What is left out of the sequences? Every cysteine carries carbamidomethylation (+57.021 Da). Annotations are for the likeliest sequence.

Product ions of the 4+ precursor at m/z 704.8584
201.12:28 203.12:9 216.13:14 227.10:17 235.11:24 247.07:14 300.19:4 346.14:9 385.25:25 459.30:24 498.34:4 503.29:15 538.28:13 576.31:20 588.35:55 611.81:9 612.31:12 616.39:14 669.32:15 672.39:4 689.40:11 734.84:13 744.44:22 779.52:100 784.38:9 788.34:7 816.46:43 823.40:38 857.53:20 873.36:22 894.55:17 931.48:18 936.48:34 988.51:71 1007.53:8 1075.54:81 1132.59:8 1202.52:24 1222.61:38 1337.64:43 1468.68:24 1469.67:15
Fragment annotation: 201.12 is int. TV, 216.13 is b2+, 235.11 is int. FS, 247.07 is int. MD, 300.19 is int. TVV, 346.14 is int. VMD, 385.25 is y3-NH3+, 459.30 is y4+, 538.28 is y10++, 588.35 is y5+, 611.81 is y11++, 612.31 is y11++ isotope, 669.32 is y12++, 734.84 is y13++, 784.38 is y14++, 816.46 is y7+, 823.40 is b7+, 931.48 is y8+, 936.48 is b8+, 988.51 is y9+, 1075.54 is y10+, 1132.59 is b10-H2O+, 1222.61 is y11+, 1337.64 is y12+, 1468.68 is y13+
Peptide candidates:
* SKYSQTQILTVVMDFSGDIDEGVKR, 99%
Mods: none; Molecular formula: C122H198N32O42S; Calculated monoisotopic mass: 2815.4062 Da; Error: -0.6 ppm; Share of listed intensity explained: 67%; Bonds covered: 13 of 24; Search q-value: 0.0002; Precursor neutral mass: 2815.404 Da
Probable co-eluting peptide: IPEVHIPEEPILQLASGLR/3 at m/z 704.40, with 503.29 is y5+, 576.31 is b5+, 689.40 is b6+, 744.44 is y7+, 857.53 is y8+

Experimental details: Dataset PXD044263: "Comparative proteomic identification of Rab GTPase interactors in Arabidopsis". The sample was prepared from Arabidopsis thaliana. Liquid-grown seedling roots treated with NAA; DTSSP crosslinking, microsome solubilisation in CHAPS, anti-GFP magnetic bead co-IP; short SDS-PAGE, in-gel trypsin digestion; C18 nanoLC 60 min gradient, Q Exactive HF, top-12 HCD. Experimental condition: strain: Col-0; material: roots; treatment: naphthyl acetic acid; dose: 5 µM; time: 3 days after treatment (17 days growth); medium: 0.3x Murashige and Skoog, 1% sucrose, liquid; extract: anti-GFP co-immunoprecipitation of crosslinked microsomes. Enzymatic digestion was performed using trypsin.